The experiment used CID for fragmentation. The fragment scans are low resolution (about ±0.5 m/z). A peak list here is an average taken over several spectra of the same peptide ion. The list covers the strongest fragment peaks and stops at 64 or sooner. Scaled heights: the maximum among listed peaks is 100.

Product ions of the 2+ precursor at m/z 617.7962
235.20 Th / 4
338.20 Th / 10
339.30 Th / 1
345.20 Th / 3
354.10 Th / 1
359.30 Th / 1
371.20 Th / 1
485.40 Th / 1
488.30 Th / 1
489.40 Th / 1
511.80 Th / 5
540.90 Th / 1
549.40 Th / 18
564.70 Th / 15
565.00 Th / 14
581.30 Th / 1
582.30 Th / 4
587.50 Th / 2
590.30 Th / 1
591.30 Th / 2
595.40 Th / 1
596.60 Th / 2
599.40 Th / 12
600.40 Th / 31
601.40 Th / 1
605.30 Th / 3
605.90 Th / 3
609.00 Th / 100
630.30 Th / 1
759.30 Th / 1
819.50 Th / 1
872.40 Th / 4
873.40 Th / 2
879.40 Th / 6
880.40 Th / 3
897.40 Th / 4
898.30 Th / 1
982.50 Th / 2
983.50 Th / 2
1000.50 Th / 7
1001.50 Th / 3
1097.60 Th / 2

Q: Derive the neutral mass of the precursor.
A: From (m/z − 1.00728) × 2 we get 1233.578 Da.

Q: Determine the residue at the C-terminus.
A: R, that is, arginine.

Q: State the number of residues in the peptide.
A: Length: 9 residues.

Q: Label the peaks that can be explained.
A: y2 +YR = 338.20 | y6 = 872.40 | y7 +Q = 1000.50 | y8 +P = 1097.60 | y8^2 = 549.40 | b2 +HP = 235.20 | b5 +QLE = 605.30 | b7 +YE = 897.40 | b3-H2O = 345.20 | b7-H2O = 879.40 | prec-H2O^2 = 609.00 | y6 isotope = 873.40 | b7 isotope = 898.30 | y7 isotope = 1001.50

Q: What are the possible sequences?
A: HPQLEYEYR - 99%

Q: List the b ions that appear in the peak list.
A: b2, b5 and b7.

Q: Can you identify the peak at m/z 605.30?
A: m/z 605.30, ion b5, the first 5 residues (HPQLE), charge 1+.

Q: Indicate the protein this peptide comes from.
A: Casein kinase I homolog hhp1 (hhp1, P40235), residues 48 to 56.